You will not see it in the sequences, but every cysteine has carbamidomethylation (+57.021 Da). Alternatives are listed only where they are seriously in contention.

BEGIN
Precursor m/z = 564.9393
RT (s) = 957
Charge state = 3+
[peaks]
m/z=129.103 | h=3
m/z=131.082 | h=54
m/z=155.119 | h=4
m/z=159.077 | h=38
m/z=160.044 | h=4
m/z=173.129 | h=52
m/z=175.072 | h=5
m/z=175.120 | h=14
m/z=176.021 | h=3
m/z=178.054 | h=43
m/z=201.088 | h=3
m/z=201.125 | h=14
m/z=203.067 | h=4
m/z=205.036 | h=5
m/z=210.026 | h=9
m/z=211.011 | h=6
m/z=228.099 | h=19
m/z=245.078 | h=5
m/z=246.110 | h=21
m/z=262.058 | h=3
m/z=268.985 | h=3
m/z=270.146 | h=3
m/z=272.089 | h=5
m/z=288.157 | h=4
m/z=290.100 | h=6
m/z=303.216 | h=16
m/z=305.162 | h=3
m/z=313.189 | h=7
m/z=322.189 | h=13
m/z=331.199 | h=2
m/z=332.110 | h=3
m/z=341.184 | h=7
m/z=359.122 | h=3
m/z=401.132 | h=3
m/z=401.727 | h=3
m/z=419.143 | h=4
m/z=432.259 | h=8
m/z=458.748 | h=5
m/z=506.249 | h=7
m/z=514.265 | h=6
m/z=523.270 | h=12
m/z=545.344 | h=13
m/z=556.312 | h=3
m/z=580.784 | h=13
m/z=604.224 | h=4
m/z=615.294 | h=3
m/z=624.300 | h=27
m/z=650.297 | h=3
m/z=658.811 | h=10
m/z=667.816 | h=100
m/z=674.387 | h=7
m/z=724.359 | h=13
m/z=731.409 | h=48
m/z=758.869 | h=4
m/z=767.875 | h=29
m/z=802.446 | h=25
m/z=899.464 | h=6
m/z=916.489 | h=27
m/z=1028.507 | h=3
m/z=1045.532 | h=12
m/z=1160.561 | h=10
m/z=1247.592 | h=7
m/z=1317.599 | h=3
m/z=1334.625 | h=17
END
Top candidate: SASISSDENAGELEKR
Reliability: confident
Chemical formula: C67H113N21O30
Monoisotopic mass: 1691.7962 Da
Precursor error: -0.1 ppm
Cleavages seen: 14 of 15
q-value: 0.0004
Organism: Kuenenia stuttgartiensis
Observed mass: 1691.796 Da
Residues the ladder does not order: S1-A2
Ion assignments: a2 131.08; b2 159.08; int(SI-CO) 173.13; int(SS) 175.07; y1 175.12; int(SI) 201.13; int(SD) 203.07; b3-H2O 228.10; int(DE) 245.08; b3 246.11; int(SIS-H2O) 270.15; int(SSD-H2O) 272.09; int(SIS) 288.16; int(SSD) 290.10; y2 303.22; int(SDE) 332.11; b4-H2O 341.18; int(DEN) 359.12; y7^2+ 401.73; int(SSDE) 419.14; y3 432.26; y8^2+ 458.75; y9-H2O^2+ 514.27; y9^2+ 523.27; y4 545.34; y10^2+ 580.78; y11-H2O^2+ 615.29; y11^2+ 624.30; y12-H2O^2+ 658.81; y12^2+ 667.82; y5 674.39; y13^2+ 724.36; y6 731.41; y14-H2O^2+ 758.87; y14^2+ 767.88; y7 802.45; y8-NH3 899.46; y8 916.49; y9-NH3 1028.51; y9 1045.53; y10 1160.56; y11 1247.59; y12-NH3 1317.60; y12 1334.63

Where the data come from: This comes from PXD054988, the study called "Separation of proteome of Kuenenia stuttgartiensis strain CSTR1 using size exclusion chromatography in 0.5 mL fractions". The material is from Candidatus Kuenenia stuttgartensis. Experimental condition: run type: fraction series; strain: CSTR1; material: cell extract; extract: size exclusion fraction F4 (0.5 mL); fraction: F4. Proteins were cut into peptides with trypsin. The measurements used Orbitrap Fusion as the mass spectrometer and HCD for fragmentation.